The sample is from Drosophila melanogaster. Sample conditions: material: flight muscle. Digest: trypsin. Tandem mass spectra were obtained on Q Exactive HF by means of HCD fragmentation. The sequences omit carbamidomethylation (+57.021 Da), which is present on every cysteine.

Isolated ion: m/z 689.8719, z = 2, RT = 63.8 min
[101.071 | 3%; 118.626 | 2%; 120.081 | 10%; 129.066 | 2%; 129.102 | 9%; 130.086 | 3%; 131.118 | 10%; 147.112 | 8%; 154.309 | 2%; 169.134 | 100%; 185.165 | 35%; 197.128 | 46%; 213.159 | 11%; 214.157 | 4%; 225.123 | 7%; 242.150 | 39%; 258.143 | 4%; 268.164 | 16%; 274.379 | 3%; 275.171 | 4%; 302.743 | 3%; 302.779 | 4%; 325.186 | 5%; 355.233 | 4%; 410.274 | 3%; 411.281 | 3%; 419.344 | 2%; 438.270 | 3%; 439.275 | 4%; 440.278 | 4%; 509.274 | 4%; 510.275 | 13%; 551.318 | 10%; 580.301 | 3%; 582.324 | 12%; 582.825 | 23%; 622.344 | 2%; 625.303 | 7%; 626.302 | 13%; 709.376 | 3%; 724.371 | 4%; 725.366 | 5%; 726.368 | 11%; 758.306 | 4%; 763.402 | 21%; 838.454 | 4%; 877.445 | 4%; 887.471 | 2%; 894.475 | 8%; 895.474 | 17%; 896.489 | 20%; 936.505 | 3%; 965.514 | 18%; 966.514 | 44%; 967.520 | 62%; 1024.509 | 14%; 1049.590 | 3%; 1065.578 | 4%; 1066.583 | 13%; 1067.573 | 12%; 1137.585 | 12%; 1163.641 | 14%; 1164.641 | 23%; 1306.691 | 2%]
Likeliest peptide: IQIFNPDGSFLK 99%
Mods: none
Calculated monoisotopic mass: 1377.7293 Da
Matched intensity: 19%
Cleavages seen: 6 of 11
Residues whose order the peaks leave open: I1-Q2, P6-D7, G8-L11
Peak assignments:
101.07  immonium Q
120.08  immonium F
129.10  y1-H2O
130.09  y1-NH3
147.11  y1
214.16  a2
225.12  b2-NH3
242.15  b2
355.23  b3
551.32  y5
763.40  y7
877.45  y8
1024.51  y9
1137.59  y10